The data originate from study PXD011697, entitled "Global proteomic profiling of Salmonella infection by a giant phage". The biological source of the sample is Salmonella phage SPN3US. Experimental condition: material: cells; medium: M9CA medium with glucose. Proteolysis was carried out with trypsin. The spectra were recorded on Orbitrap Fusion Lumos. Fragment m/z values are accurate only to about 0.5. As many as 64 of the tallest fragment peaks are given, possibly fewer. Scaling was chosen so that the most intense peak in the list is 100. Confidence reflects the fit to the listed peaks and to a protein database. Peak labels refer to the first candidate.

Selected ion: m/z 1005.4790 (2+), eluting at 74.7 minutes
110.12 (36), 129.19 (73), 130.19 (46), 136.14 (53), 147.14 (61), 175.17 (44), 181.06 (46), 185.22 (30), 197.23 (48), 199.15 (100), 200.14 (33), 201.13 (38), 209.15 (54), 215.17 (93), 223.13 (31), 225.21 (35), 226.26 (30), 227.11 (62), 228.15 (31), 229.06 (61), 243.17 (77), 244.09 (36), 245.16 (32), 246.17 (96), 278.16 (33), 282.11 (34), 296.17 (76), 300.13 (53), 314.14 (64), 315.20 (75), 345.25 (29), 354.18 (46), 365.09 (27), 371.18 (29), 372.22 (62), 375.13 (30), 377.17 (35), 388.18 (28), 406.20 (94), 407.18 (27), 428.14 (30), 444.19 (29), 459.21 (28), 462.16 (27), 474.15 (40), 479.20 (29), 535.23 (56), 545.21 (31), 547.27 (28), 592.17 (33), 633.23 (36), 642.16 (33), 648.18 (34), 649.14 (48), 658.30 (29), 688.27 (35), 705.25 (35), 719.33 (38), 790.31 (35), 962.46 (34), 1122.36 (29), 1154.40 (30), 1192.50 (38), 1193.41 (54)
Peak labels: 147.14 [y1] | 246.17 [y2] | 406.20 [y3] | 535.23 [y4] | 648.18 [y5] | 719.33 [y6] | 790.31 [y7] | 1192.50 [y11] | 227.11 [b2] | 314.14 [b3] | 705.25 [b6] | 388.18 [y3-H2O] | 209.15 [b2-H2O] | 296.17 [b3-H2O] | 459.21 [b4-H2O] | 688.27 [b6-NH3] | 199.15 [a2] | 136.14 [immonium Y] | 407.18 [y3+i]
Candidate sequences:
1. [Acetyl]-ALSYNNIADTDAALEC[Carbamidomethyl]VK | fairly high
Mods: acetylation on the N-terminus and carbamidomethylation on C16
Molecular formula: C85H136N22O32S
Mass error: +1.1 ppm
Explained intensity: 36%
Bond coverage: 11 of 17
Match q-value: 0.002
Stretches of unproven order: A1-L2, Y4-N6, A8-D11